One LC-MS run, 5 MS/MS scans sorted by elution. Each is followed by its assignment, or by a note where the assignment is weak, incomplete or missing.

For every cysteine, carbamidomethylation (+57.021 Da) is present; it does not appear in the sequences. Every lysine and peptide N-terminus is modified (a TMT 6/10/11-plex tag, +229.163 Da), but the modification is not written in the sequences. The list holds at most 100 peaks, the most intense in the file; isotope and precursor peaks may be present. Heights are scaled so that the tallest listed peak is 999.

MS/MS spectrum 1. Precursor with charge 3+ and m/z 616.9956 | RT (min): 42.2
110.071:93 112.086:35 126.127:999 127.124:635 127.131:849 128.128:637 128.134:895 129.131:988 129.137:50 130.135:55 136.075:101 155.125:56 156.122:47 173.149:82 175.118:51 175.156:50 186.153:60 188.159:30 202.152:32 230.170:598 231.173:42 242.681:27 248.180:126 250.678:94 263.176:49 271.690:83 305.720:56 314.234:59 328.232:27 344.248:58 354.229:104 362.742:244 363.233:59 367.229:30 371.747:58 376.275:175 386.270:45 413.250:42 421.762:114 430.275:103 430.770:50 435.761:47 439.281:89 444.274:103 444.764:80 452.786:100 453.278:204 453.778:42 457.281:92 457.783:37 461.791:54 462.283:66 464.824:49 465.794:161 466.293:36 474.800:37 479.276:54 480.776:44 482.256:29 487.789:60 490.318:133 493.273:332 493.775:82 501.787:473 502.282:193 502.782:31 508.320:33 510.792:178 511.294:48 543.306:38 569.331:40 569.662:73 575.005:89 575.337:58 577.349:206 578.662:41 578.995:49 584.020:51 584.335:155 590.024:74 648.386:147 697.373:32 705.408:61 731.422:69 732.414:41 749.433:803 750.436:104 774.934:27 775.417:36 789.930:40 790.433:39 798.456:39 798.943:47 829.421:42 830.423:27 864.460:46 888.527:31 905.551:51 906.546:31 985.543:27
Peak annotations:
mz,ion
376.28,y_1 +K
490.32,y_2 +N
577.35,y_3 +S
648.39,y_4 +A
386.27,b_1 +R
271.69,b_2^2 +R
328.23,b_3^2 +L
371.75,b_4^2 +S
905.55,b_5 +Y
453.28,b_5^2
510.79,b_6^2 +N[Deamidated]
731.42,y_5-H3PO4
263.18,b_2-NH3^2
362.74,b_4-H2O^2
363.23,b_4-NH3^2
888.53,b_5-NH3
444.27,b_5-H2O^2
444.76,b_5-NH3^2
501.79,b_6-H2O^2
502.28,b_6-NH3^2
584.34,precursor-H3PO4^3
112.09,imm. R-NH3
136.08,imm. Y
230.17,cleaved tag
126.13,reporter ion
127.12,reporter ion
127.13,reporter ion
128.13,reporter ion
128.13,reporter ion
129.13,reporter ion
129.14,reporter ion
130.14,reporter ion
231.17,cleaved tag+i
453.78,b_5^2+i
502.78,b_6-NH3^2+i
511.29,b_6^2+i
Possible sequences: {"RRLSYN[Deamidated]T[Phospho]ASNK": 0.90}

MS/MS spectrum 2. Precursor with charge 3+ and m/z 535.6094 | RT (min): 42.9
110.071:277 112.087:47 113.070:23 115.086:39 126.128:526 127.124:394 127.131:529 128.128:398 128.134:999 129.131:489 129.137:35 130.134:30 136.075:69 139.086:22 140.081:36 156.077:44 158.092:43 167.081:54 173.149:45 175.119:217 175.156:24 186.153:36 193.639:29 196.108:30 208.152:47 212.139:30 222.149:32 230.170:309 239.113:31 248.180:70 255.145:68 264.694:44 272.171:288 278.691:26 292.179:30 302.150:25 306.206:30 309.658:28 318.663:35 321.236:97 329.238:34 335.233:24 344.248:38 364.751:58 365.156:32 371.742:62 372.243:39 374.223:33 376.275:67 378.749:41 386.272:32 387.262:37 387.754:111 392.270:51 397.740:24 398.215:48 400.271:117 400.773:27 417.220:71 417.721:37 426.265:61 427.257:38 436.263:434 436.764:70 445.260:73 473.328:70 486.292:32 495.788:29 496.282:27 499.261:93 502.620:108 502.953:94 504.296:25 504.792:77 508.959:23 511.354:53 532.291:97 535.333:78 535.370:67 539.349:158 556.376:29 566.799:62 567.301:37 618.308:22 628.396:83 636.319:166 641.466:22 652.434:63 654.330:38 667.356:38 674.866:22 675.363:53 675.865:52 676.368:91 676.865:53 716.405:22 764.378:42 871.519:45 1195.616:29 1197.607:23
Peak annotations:
mz,ion
175.12,y_1 +R
272.17,y_2 +P
386.27,b_1 +R
193.64,b_1^2
222.15,b_2^2 +G
556.38,b_3 +L
278.69,b_3^2
335.23,b_4^2 +L
378.75,b_5^2 +S
871.52,b_6 +N[Deamidated]
436.26,b_6^2
504.79,b_7^2 +H
158.09,y_1-NH3
255.15,y_2-NH3
398.22,y_4-H2O
499.26,y_5-H3PO4
636.32,y_6-H3PO4
318.66,y_6-H3PO4^2
426.27,b_2-NH3
539.35,b_3-NH3
652.43,b_4-NH3
427.26,b_6-H2O^2
495.79,b_7-H2O^2
496.28,b_7-NH3^2
110.07,imm. H
112.09,imm. R-NH3
230.17,cleaved tag
126.13,reporter ion
127.12,reporter ion
127.13,reporter ion
128.13,reporter ion
128.13,reporter ion
129.13,reporter ion
129.14,reporter ion
130.13,reporter ion
436.76,b_6^2+i
Possible sequences: {"RGLLSN[Deamidated]HT[Phospho]GSPR": 0.90}

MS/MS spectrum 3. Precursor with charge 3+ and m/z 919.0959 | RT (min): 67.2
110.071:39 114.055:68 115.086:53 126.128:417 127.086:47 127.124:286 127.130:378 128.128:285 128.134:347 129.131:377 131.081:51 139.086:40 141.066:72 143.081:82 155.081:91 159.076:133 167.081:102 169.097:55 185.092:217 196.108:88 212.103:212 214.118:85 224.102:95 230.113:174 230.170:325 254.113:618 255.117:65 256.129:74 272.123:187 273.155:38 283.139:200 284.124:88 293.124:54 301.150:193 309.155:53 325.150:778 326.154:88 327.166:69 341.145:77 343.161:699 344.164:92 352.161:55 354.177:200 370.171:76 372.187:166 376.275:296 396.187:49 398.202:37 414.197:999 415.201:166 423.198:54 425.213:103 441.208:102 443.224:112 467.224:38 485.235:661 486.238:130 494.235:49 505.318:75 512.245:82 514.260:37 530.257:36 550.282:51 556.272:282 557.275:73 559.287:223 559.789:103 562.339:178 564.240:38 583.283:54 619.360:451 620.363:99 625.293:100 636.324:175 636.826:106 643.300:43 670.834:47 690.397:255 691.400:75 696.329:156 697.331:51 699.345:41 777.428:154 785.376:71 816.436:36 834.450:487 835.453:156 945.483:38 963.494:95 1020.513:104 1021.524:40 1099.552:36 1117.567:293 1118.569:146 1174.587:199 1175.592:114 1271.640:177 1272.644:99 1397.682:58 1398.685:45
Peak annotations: no ion series assigned
Possible sequences: unknown

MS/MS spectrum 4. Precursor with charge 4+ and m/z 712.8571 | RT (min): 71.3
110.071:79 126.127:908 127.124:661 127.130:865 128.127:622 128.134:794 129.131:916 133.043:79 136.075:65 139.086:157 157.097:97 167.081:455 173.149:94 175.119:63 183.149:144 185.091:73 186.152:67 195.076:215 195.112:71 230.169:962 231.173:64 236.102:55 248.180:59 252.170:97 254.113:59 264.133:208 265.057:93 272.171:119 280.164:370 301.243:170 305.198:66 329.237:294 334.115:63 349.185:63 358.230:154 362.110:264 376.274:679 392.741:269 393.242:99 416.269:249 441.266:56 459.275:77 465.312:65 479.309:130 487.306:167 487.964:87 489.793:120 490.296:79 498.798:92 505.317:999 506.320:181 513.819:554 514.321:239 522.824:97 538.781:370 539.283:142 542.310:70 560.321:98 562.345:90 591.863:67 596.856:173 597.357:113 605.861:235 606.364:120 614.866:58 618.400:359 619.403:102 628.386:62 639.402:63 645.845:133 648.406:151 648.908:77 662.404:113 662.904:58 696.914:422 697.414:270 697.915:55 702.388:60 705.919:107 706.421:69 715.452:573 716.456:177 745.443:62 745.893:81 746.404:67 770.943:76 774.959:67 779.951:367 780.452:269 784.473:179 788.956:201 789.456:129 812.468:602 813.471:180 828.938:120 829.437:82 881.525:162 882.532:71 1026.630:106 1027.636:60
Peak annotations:
mz,ion
376.27,y_1 +K
505.32,y_2 +E
618.40,y_3 +L
715.45,y_4 +P
358.23,y_4^2
538.78,y_7^2 +PPS[Phospho]
329.24,b_1 +V
416.27,b_2 +S
479.31,b_5^2 +PSK
487.31,y_2-H2O
784.47,y_5-H3PO4
392.74,y_5-H3PO4^2
881.53,y_6-H3PO4
441.27,y_6-H3PO4^2
489.79,y_7-H3PO4^2
1026.63,b_6-H3PO4
513.82,b_6-H3PO4^2
562.35,b_7-H3PO4^2
605.86,b_8-H3PO4^2
645.85,b_8-H2O^2
662.40,b_9-H3PO4^2
702.39,b_9-H2O^2
705.92,b_10-H3PO4^2
301.24,a_1
157.10,SP-CO internal
167.08,SP-H2O internal
185.09,SP internal
195.11,PP internal
265.06,S[Phospho]P internal
362.11,PS[Phospho]P internal
230.17,cleaved tag
126.13,reporter ion
127.12,reporter ion
127.13,reporter ion
128.13,reporter ion
128.13,reporter ion
129.13,reporter ion
231.17,cleaved tag+i
393.24,y_5-H3PO4^2+i
490.30,y_7-H3PO4^2+i
506.32,y_2+i
514.32,b_6-H3PO4^2+i
539.28,y_7^2+i
606.36,b_8-H3PO4^2+i
619.40,y_3+i
662.90,b_9-H3PO4^2+i
706.42,b_10-H3PO4^2+i
716.46,y_4+i
882.53,y_6-H3PO4+i
1027.64,b_6-H3PO4+i
Possible sequences: {"VSPSKS[Phospho]PSLSPS[Phospho]PPS[Phospho]PLEK": 0.70, "VSPSKS[Phospho]PSLS[Phospho]PSPPS[Phospho]PLEK": 0.20, "VSPSKS[Phospho]PS[Phospho]LSPSPPS[Phospho]PLEK": 0.05}

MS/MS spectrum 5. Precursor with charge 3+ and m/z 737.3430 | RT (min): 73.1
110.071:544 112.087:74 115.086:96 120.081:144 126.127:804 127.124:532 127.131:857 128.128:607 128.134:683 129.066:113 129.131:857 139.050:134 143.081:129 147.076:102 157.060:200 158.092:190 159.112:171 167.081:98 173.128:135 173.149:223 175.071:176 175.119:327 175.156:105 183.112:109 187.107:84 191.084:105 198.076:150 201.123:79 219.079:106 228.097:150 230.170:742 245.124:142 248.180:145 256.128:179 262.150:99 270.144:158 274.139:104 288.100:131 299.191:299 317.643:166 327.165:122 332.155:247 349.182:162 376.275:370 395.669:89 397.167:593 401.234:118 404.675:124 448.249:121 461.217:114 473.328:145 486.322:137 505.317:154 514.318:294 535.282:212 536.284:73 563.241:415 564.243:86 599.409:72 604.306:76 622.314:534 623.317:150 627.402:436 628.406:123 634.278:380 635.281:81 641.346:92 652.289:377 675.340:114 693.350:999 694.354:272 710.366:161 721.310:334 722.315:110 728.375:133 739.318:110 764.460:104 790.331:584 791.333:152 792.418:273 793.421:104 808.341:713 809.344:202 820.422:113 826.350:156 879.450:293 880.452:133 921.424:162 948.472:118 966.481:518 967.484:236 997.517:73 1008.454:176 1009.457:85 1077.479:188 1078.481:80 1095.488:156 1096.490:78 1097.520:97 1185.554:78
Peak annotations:
mz,ion
175.12,y_1 +R
262.15,y_2 +S
349.18,y_3 +S
448.25,y_4 +V
535.28,y_5 +S
622.31,y_6 +S
693.35,y_7 +A
792.42,y_8 +V
879.45,y_9 +S
966.48,y_10 +S
1097.52,y_11 +M
397.17,b_1 +S[Phospho]
652.29,b_4 +PSA
739.32,b_5 +S
826.35,b_6 +S
158.09,y_1-NH3
245.12,y_2-NH3
332.16,y_3-NH3
604.31,y_6-H2O
675.34,y_7-H2O
948.47,y_10-H2O
563.24,b_3-H2O
634.28,b_4-H2O
641.35,b_5-H3PO4
721.31,b_5-H2O
728.38,b_6-H3PO4
808.34,b_6-H2O
921.42,b_7-H2O
1008.45,b_8-H2O
1095.49,b_9-H2O
147.08,SS-CO internal
157.06,SS-H2O internal
159.11,SV-CO internal
173.13,SL-CO internal
175.07,SS internal
183.11,SL-H2O internal
187.11,SV internal
191.08,SM-CO internal
201.12,SL internal
219.08,SM internal
256.13,PSA internal
274.14,SSV internal
112.09,imm. R-NH3
230.17,cleaved tag
126.13,reporter ion
127.12,reporter ion
127.13,reporter ion
128.13,reporter ion
128.13,reporter ion
129.13,reporter ion
536.28,y_5+i
564.24,b_3-H2O+i
623.32,y_6+i
635.28,b_4-H2O+i
694.35,y_7+i
722.32,b_5-H2O+i
793.42,y_8+i
809.34,b_6-H2O+i
880.45,y_9+i
967.48,y_10+i
1009.46,b_8-H2O+i
1096.49,b_9-H2O+i
Possible sequences: {"S[Phospho]PSASSLSSMSSVASSVSSR": 0.98}

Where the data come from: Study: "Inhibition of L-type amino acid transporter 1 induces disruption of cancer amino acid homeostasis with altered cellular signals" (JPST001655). In terms of species, the sample is from Homo sapiens. Sample details: material: biliary tract cancer cells; strain: KKU-100; time: 15 min; extract: Fe(III)-IMAC phosphopeptide enrichment. Protein digestion was performed with trypsin. The peptides were measured on Q Exactive.